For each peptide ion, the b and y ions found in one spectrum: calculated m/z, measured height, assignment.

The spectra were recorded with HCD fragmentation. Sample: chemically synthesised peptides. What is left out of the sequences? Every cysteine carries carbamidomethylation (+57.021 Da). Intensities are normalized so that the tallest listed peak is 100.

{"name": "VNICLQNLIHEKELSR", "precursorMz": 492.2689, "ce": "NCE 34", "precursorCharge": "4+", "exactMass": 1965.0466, "peak_mz": [175.119, 214.119, 262.151, 327.203, 375.235, 381.211, 449.741, 487.233, 504.278, 506.283, 531.280, 547.291, 562.825, 584.986, 600.317, 603.327, 619.846, 632.373, 667.848, 683.875, 731.895, 740.418, 761.415, 820.433, 898.474, 1011.558, 1124.642, 1238.685], "rel_int": [27, 67, 13, 31, 20, 3, 100, 25, 29, 45, 4, 5, 24, 3, 8, 4, 70, 47, 5, 28, 11, 47, 64, 49, 79, 30, 5, 7], "annotation": ["y1", "b2", "y2", "b3", "y3", "y6++", "y7++", "b4", "y4", "y8++", "b13+++", "y13+++", "y9++", "y14+++", "b5", "b10++", "y10++", "y5", "b11++", "y11++", "b12++", "y12++", "y6", "y13++", "y7", "y8", "y9", "y10"]}

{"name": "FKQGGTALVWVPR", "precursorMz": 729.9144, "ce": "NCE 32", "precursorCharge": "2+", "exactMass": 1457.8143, "peak_mz": [175.119, 272.172, 276.171, 371.240, 404.229, 461.251, 518.272, 557.319, 592.333, 619.320, 656.388, 690.357, 769.472, 803.441, 840.509, 902.509, 941.557, 998.578, 1055.600, 1088.589, 1183.658, 1187.657, 1311.753], "rel_int": [10, 29, 48, 13, 28, 3, 1, 27, 2, 2, 49, 3, 17, 3, 18, 3, 13, 18, 90, 1, 100, 1, 2], "annotation": ["y1", "y2", "b2", "y3", "b3", "b4", "b5", "y4", "y11++", "b6", "y5", "b7", "y6", "b8", "y7", "b9", "y8", "y9", "y10", "b10", "y11", "b11", "y12"]}

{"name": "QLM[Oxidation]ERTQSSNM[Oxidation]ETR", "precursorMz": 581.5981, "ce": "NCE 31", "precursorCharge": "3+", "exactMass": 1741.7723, "peak_mz": [175.119, 242.150, 276.167, 276.626, 333.647, 377.163, 388.192, 405.209, 535.233, 552.245, 613.283, 666.288, 669.792, 677.804, 751.322, 753.320, 775.377, 807.864, 840.352], "rel_int": [15, 13, 54, 5, 8, 5, 15, 26, 3, 31, 26, 41, 10, 54, 100, 36, 3, 23, 46], "annotation": ["y1", "b2", "y2", "y4++", "y5++", "y6++", "b6++", "y3", "y9++", "y4", "y10++", "y5", "b11++", "y11++", "y12++", "y6", "b6", "y13++", "y7"]}

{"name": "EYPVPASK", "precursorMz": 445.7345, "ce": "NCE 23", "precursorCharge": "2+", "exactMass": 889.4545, "peak_mz": [234.145, 293.113, 299.682, 305.182, 381.213, 402.235, 501.303, 598.356], "rel_int": [3, 14, 100, 2, 2, 81, 6, 84], "annotation": ["y2", "b2", "y6++", "y3", "y7++", "y4", "y5", "y6"]}

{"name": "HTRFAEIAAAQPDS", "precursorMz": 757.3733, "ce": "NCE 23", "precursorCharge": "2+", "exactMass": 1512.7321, "peak_mz": [221.077, 239.114, 318.130, 446.188, 463.746, 499.264, 517.225, 534.783, 542.283, 588.262, 598.812, 613.320, 647.339, 659.299, 704.852, 742.363, 772.384, 855.447, 926.484, 997.521, 1068.558, 1196.617], "rel_int": [3, 1, 100, 10, 4, 12, 3, 17, 3, 3, 71, 2, 9, 4, 21, 3, 1, 7, 7, 10, 17, 70], "annotation": ["y2", "b2", "y3", "y4", "b8++", "b9++", "y5", "b10++", "b4", "y6", "b11++", "b5", "b12++", "y7", "b13++", "b6", "y8", "b7", "b8", "b9", "b10", "b11"]}

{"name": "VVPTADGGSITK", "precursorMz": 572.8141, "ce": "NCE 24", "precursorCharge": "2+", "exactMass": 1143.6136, "peak_mz": [199.144, 473.746, 523.280, 677.346, 748.384, 849.431, 946.484], "rel_int": [5, 100, 1, 1, 3, 2, 18], "annotation": ["b2", "y10++", "y11++", "y7", "y8", "y9", "y10"]}